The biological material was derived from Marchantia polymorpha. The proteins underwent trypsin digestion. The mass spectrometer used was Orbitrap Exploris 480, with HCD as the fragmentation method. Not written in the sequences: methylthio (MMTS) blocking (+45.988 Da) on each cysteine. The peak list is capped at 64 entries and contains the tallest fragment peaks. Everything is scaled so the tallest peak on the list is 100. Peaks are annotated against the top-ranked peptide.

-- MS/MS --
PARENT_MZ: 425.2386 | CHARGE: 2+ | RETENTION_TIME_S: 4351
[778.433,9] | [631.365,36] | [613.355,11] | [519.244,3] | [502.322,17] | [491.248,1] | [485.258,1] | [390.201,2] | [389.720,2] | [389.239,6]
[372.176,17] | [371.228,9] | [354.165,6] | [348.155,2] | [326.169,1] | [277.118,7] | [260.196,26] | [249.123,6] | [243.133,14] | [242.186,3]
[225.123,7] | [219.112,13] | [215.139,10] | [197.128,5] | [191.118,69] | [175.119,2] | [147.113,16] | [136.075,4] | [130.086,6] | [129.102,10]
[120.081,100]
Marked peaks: 147.11 is y1; 260.20 is y2; 389.24 is y3; 502.32 is y4; 631.37 is y5; 778.43 is y6; 389.72 is y6++; 219.11 is b2; 348.16 is b3; 129.10 is y1-H2O; 130.09 is y1-NH3; 242.19 is y2-H2O; 371.23 is y3-H2O; 613.36 is y5-H2O; 191.12 is a2; 215.14 is int. EL-CO; 225.12 is int. EL-H2O; 243.13 is int. EL; 249.12 is int. FE-CO; 277.12 is int. FE; 354.17 is int. ELE-H2O; 372.18 is int. ELE; 390.20 is int. FEL; 485.26 is int. ELEI; 519.24 is int. FELE; 120.08 is F immonium
Leading candidate: AFELEIK
Confidence in the match: 0.99
PTMs: none
Elemental formula: C40H64N8O12
Explained intensity: 97%
Bonds covered: 6 of 6
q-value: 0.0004
Residues whose order the peaks leave open: none